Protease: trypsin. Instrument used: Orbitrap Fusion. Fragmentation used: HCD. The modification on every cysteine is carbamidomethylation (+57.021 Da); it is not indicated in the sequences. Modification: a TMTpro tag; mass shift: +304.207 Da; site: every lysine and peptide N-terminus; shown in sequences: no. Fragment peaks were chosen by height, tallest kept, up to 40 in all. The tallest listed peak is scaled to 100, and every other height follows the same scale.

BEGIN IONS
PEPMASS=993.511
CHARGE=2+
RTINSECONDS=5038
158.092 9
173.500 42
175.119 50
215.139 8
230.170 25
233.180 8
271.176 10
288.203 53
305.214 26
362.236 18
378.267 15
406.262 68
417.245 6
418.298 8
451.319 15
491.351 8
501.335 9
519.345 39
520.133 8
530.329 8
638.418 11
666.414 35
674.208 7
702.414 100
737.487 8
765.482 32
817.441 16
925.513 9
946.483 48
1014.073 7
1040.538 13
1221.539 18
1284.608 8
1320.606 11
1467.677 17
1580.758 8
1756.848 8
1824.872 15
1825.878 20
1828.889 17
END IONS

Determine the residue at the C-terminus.
Arginine, R.

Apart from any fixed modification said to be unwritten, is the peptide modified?
No, none.

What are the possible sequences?
TIFVCDEDATLELR, 0.99

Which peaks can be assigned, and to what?
158.09: y1-17, 175.12: y1, 215.14: internal-TL, 271.18: y2-17, 288.20: y2, 305.21: intact tag, 378.27: a1, 406.26: b1, 417.25: y3, 491.35: a2, 501.34: b2-18, 519.35: b2, 520.13: internal-CDED, 530.33: y4, 638.42: a3, 666.41: b3, 702.41: y6, 737.49: a4, 765.48: b4, 817.44: y7, 925.51: b5, 946.48: y8, 1040.54: b6, 1221.54: y10, 1284.61: b8, 1320.61: y11, 1467.68: y12, 1580.76: y13